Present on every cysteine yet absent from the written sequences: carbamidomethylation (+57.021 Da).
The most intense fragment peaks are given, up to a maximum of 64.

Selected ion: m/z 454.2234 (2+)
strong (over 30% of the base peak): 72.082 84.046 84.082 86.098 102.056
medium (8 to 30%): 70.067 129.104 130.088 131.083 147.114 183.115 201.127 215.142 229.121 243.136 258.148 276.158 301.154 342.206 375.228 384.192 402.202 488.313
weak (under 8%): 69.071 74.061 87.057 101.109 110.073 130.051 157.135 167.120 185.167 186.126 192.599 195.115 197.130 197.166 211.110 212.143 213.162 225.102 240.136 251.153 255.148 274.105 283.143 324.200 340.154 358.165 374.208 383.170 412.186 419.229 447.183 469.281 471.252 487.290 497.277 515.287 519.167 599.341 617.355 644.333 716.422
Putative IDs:
- [Acetyl]-M[Oxidation]TEIVEK | 99%
PTMs: acetylation on the N-terminus and oxidation on M1
Chemical formula: C38H66N8O15S
Calculated mass: 906.4368 Da
Mass error: -5.1 ppm
Intensity explained: 63%
Bonds covered: 5 of 6
Stretches of unproven order: M1-T2
Fragment matches:
72.08: imm V
74.06: imm T
84.05: imm E-H2O
84.08: imm K-NH3
86.10: imm L/I
101.11: imm K
102.06: imm E
129.10: y1-H2O
130.09: y1-NH3
147.11: y1
258.15: y2-H2O
276.16: y2
324.20: internal EIV-H2O
342.21: internal EIV
375.23: y3
471.25: internal EIVE
488.31: y4
599.34: y5-H2O
617.36: y5

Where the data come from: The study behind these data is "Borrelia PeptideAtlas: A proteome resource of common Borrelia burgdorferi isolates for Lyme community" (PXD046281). This one is from Borreliella burgdorferi. The sample: strain: B31; time: stationary phase; method: Q Exactive.